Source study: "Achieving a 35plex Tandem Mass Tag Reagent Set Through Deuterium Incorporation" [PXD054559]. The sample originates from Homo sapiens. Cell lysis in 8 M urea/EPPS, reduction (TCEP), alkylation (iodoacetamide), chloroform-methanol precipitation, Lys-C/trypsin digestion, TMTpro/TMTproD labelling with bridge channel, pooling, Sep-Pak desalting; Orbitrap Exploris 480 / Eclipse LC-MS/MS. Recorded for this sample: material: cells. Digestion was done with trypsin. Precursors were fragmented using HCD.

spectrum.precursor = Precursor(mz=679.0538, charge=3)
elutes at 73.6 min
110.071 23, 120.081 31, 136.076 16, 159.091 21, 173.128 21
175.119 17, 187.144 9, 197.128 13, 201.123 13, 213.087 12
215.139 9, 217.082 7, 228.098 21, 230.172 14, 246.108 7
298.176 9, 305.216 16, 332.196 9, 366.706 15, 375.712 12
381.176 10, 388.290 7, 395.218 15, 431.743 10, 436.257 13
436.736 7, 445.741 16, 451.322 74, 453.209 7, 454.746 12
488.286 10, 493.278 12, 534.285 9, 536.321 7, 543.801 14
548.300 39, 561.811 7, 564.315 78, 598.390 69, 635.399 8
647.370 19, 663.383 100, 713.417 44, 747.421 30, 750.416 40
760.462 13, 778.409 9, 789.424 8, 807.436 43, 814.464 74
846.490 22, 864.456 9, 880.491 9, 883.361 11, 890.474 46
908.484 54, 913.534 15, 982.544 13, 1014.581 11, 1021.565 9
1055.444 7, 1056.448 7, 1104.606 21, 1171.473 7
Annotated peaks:
  451.322 y1
  598.390 y2
  713.417 y3
  814.464 y4
  913.534 y5
  1014.581 y6
  436.257 b1
  493.278 b2
  564.315 b3
  663.383 b4
  750.416 b5
  807.436 b6
  908.484 b7
  1021.565 b8
  789.424 b6-H2O
  890.474 b7-H2O
  1104.606 b9-H2O
  536.321 a3
  880.491 a7
  173.128 TV-CO internal
  187.144 TL-CO internal
  197.128 TL-H2O internal
  201.123 TV internal
  215.139 TL internal
  217.082 TD internal
  228.098 SGT-H2O internal
  246.108 SGT internal
  120.081 imm(F)
  305.216 tag ion
What it could be: {"[+304.2071]-MGAVSGTLTVTDFK[+304.2071]": "99%"}
Mods: a TMTpro tag on the N-terminus and a TMTpro tag on K14; Formula: C78[13C]14H153N17[15N]4O27S; Precursor mass error: +3.9 ppm; Intensity explained: 65%; Cleavages seen: 13 of 13; Organism: Homo sapiens; Precursor neutral mass: 2034.140 Da; Stretches of unproven order: none